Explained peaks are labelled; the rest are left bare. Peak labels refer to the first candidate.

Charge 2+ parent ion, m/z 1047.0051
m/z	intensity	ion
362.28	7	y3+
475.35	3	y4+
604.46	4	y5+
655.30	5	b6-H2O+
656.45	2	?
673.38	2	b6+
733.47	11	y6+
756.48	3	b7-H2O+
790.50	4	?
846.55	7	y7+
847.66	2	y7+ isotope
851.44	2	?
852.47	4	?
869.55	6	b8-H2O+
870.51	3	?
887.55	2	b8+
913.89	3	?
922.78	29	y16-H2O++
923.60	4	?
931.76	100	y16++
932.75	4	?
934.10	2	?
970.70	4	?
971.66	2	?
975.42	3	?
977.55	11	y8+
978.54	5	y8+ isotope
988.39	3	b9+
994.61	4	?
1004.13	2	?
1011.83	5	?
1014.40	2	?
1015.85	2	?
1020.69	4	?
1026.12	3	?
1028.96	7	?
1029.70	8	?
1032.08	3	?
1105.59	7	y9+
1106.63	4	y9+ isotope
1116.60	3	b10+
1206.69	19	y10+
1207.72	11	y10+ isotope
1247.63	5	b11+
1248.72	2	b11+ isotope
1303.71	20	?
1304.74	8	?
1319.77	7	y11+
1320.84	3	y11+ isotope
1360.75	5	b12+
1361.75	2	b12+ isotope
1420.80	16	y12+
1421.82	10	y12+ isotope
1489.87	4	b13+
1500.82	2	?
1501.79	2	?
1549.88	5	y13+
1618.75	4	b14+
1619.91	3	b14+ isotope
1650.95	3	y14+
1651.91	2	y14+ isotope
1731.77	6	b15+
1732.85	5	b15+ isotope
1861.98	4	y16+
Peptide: [Carbamidomethyl]-SSPNTETLTQMIEEISQK, 80%

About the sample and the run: The analysed material came from Bacillus subtilis subsp. subtilis str. 168. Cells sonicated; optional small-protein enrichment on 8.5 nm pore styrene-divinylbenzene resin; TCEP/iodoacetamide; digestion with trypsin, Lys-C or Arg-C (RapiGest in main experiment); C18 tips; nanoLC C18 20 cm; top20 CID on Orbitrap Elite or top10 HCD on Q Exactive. Recorded for this sample: strain: 168 trp+; material: cells (intracellular proteins); extract: Lys-C digest; method: LTQ Orbitrap Elite, CID. Digested with trypsin. Fragmentation technique: CID. Expect fragment mass errors of up to 0.5 m/z.